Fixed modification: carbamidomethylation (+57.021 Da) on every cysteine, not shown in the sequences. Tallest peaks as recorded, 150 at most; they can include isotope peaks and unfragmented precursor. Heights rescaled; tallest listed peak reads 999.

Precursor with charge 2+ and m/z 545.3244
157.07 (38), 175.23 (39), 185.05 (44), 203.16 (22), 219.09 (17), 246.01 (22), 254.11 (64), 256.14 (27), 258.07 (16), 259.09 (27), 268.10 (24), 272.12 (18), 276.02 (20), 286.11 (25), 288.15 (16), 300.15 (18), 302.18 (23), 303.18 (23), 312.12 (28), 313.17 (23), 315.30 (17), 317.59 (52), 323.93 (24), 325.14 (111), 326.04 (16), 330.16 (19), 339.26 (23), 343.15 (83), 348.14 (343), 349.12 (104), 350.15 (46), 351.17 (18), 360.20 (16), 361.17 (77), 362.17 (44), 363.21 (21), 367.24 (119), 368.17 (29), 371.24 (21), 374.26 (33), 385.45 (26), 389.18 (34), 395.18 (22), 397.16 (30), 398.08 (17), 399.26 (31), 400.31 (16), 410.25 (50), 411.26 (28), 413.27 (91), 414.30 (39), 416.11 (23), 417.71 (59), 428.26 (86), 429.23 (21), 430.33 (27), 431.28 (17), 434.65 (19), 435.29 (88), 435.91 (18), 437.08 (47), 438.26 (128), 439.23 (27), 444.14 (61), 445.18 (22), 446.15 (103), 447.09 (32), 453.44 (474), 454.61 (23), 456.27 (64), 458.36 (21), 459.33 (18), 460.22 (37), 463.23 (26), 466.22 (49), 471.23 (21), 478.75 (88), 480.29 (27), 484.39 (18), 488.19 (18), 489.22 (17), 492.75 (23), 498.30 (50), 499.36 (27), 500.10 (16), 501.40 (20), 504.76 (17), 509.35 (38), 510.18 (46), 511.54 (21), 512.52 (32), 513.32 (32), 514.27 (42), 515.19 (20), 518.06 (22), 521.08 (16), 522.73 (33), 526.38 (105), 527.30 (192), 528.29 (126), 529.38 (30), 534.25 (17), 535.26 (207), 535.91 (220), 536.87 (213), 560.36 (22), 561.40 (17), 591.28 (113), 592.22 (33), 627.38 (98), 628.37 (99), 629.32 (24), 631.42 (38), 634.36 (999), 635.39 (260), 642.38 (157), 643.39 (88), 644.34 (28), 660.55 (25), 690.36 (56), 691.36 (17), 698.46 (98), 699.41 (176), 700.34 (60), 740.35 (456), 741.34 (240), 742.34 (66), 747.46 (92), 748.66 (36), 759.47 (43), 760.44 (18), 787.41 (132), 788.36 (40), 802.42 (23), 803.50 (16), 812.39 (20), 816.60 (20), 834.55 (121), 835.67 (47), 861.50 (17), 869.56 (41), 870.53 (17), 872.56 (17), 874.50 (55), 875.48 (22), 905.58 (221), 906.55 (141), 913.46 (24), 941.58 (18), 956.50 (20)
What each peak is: y1 (175.23) | b2 (185.05) | b3 (256.14) | y2 (303.18) | b4-H2O (325.14) | b4 (343.15) | b5-H2O (438.26) | b5-H2O 13C (439.23) | y8 2+ (453.44) | b5 (456.27) | y3 (466.22) | b6-H2O (535.26) | y5 (634.36) | y5 13C (635.39) | y6 (747.46) | y6 13C (748.66) | b8 (787.41) | b8 13C (788.36) | y7 (834.55) | y7 13C (835.67) | y8 (905.58) | y8 13C (906.55)
Peptide call: AIASLPAYKR [firm, 99%]
PTMs: none; Chemical formula: C50H84N14O13; Precursor mass error: +0.0 ppm; Bond coverage: 7 of 9; Source protein: Acyl-CoA reductase-like NAD-dependent aldehyde dehydrogenase (HNR31_002933, A0A7V9Z8R0); Residues: 73-82; Species: Thermaerobacillus caldiproteolyticus; Order not shown by the fragments: A1-I2, P6-A7

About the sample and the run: Sample species: Thermaerobacillus caldiproteolyticus. Recorded for this sample: strain: 1A02591; material: culture supernatant (secretome); medium: casein medium (0.3% casein, 0.2% yeast extract, artificial seawater, pH 7.5); time: 12 h growth at 55°C; extract: TCA/acetone precipitated proteins, trypsin digest; genome: JAEILW000000000. For digestion, trypsin was used. Precursors were fragmented using CID; instrument: LTQ Orbitrap Elite. MS2 resolution: low (0.5 m/z tolerance).